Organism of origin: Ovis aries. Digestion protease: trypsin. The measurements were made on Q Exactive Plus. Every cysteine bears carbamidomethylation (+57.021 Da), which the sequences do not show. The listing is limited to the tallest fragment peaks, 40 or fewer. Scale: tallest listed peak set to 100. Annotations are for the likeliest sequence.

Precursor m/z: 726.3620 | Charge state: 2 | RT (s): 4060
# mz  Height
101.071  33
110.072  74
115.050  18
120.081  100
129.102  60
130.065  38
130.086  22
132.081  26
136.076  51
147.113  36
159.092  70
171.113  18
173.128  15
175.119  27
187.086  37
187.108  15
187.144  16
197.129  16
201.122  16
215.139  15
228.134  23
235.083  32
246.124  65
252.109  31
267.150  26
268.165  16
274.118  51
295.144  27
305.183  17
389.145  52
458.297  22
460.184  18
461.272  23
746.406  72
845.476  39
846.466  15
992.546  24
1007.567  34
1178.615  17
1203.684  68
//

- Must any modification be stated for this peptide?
  Modifications to report: none.

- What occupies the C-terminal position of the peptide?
  Residue: lysine (K).

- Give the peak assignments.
  147.113: y1 +K; 461.272: y4 +NTV; 746.406: y7 +GLD; 845.476: y8 +V; 992.546: y9 +F; 1178.615: y11 +DA; 274.118: b2 +SW; 389.145: b3 +D; 460.184: b4 +A; 129.102: y1-H2O; 130.086: y1-NH3; 246.124: a2; 171.113: int. GL; 173.128: int. TV-CO; 201.122: int. TV; 120.081: F immonium; 159.092: W immonium

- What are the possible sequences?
  SWDAFVGLDNTVK
Confidence in the match: 0.99

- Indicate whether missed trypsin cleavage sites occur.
  It has none.

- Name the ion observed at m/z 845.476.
  What appears at m/z 845.476 is y8, namely the last 8 residues (VGLDNTVK), charge 1+.

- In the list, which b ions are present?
  b2, b3 and b4.